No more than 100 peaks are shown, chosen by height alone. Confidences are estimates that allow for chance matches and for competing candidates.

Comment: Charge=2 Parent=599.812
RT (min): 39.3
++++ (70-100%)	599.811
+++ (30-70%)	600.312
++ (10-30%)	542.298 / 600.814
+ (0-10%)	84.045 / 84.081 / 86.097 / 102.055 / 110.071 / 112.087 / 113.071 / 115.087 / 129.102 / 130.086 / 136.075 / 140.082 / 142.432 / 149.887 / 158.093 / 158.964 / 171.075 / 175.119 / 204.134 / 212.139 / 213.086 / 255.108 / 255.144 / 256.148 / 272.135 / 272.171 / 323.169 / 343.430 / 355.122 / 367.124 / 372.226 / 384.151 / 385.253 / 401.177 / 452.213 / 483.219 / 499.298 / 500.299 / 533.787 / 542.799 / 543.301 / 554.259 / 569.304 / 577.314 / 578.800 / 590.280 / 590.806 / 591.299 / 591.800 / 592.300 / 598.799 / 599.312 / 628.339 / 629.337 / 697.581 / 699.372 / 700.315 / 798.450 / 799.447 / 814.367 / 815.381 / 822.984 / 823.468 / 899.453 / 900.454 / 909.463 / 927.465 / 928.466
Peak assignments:
y1 175.119
y2 272.171
y3 385.253
y5 499.298
y6 628.339
y7 699.372
y8 798.450
y10^2 542.298
b2 272.135
b3 401.177
b8 814.367
y1-NH3 158.093
y2-NH3 255.144
y10-NH3^2 533.787
b2-NH3 255.108
b3-NH3 384.151
b4-NH3 483.219
b5-NH3 554.259
prec-H2O^2 590.806
prec-NH3^2 591.299
prec^2 599.811
imm(E-H2O) 84.045
imm(L/I) 86.097
imm(E) 102.055
imm(R-NH3) 112.087
y2-NH3 13C 256.148
y5 13C 500.299
y10^2 13C 542.799
y10^2 13C2 543.301
prec-NH3^2 13C 591.800
prec-NH3^2 13C2 592.300
prec^2 13C 600.312
prec^2 13C2 600.814
y6 13C 629.337
y8 13C 799.447
Best hit: DREVAEGGLPR
ID confidence: high, 99%
Elemental formula: C49H83N17O18
Monoisotopic mass: 1197.6102 Da
Explained intensity: 90%
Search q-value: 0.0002
Taxon: Homo sapiens
Observed mass: 1197.609 Da

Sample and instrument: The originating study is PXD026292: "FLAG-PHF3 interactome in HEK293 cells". The biological material was derived from Homo sapiens. Conditions of this sample: strain: HEK293T; material: cells (anti-FLAG immunoprecipitate); time: 48 h after transfection. Protease: trypsin. Mass spectrometer: Q Exactive. Fragmentation method: HCD.